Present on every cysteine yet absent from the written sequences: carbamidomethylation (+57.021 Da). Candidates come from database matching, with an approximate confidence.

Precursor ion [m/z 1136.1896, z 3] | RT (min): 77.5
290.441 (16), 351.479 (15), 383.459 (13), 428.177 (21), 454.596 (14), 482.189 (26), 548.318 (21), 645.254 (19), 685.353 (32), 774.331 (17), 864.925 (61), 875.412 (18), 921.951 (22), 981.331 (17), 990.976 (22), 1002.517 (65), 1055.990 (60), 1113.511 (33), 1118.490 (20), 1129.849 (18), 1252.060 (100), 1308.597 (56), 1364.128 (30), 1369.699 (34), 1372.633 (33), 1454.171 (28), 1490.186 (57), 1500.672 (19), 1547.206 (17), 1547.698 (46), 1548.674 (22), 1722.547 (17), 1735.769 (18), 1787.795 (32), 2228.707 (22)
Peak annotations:
| m/z | ion |
|---|---|
| 548.318 | y4 |
| 1369.699 | y11 |
| 685.353 | y11(2+) |
| 864.925 | y14(2+) +PFD |
| 921.951 | y15(2+) +N |
| 1055.990 | y17(2+) +MH |
| 1113.511 | y18(2+) +D |
| 1252.060 | y20(2+) +NY |
| 1308.597 | y21(2+) +L |
| 1372.633 | y22(2+) +Q |
| 1454.171 | y23(2+) +Y |
| 1547.206 | y25(2+) +DA |
| 428.177 | b4 |
| 1364.128 | y22-NH3(2+) |
| 482.189 | b5-NH3 |
| 645.254 | b6-NH3 |
| 1129.849 | parent-H2O(3+) |
| 1547.698 | y25(2+)+i |
Candidate peptides:
1. NPTDAYQLNYDMHNPFDICAASYRPIYR as its M+1 isotope, 0.90
Modifications: only the fixed ones
Share of listed intensity explained: 62%
Protein: Coatomer subunit alpha (COPA, P53621)
Position in protein: 1151-1178
Organism: Homo sapiens
Residues whose order the peaks leave open: N1-T3, N9-Y10, M12-H13, P15-D17, I18-R24, P25-R28

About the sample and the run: Sample from Homo sapiens. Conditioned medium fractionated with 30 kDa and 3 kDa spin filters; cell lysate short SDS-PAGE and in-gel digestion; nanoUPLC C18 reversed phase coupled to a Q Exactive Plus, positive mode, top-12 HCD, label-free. Experimental condition: strain: primary adipose-derived stem cells; medium: StemPro E8 serum- and albumin-free medium; time: 24 h preconditioning; method: nanoUPLC C18 reversed phase, Q Exactive Plus, positive mode, label-free. Enzymatic digestion was performed using trypsin. These are HCD spectra.